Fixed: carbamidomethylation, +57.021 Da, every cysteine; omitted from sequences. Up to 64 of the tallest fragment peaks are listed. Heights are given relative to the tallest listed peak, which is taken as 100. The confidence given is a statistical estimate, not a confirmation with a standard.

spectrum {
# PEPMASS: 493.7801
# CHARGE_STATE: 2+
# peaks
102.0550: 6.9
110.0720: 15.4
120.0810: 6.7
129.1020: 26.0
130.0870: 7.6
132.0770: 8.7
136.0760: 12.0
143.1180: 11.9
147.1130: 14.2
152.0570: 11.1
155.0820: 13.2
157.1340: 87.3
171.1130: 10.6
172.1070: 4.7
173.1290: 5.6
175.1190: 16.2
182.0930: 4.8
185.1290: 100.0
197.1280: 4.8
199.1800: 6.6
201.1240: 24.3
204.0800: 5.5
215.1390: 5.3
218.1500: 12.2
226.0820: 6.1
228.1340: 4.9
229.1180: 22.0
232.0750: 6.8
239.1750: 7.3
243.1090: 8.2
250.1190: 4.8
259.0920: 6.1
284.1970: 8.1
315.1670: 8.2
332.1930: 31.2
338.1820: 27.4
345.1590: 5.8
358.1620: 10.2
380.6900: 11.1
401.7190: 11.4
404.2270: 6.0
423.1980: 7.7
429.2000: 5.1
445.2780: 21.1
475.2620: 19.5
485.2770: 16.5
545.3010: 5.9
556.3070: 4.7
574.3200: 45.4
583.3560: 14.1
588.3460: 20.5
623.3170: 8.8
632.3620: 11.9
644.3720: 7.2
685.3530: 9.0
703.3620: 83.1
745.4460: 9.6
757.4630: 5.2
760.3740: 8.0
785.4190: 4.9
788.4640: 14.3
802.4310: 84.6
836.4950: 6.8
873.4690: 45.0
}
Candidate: LAVEEINAK, confident
Modified residues: none | Chemical formula: C43H75N11O15 | Monoisotopic mass: 985.5444 Da | Explained intensity: 66% | Backbone bonds with an ion: 8 of 8 | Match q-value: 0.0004 | Order not shown by the fragments: none
Labelled peaks: [(102.06, "E immonium"), (129.10, "y1-H2O+"), (130.09, "y1-NH3+"), (143.12, "internal AV-CO"), (147.11, "y1+"), (157.13, "a2+"), (171.11, "internal AV"), (185.13, "b2+"), (201.12, "y2-NH3+"), (218.15, "y2+"), (228.13, "internal IN"), (229.12, "internal VE"), (259.09, "internal EE"), (284.20, "b3+"), (315.17, "y3-NH3+"), (332.19, "y3+"), (358.16, "internal VEE"), (401.72, "y7++"), (429.20, "internal AVEE"), (445.28, "y4+"), (556.31, "y5-H2O+"), (574.32, "y5+"), (685.35, "y6-H2O+"), (703.36, "y6+"), (802.43, "y7+"), (873.47, "y8+")]

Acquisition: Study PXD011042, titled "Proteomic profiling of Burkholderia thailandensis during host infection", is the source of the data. Organisms in this study: Homo sapiens and Burkholderia thailandensis. The sample: extract: total lysate (input); fraction: gel band 10. Proteins were cut into peptides with trypsin. Mass spectrometer: Q Exactive.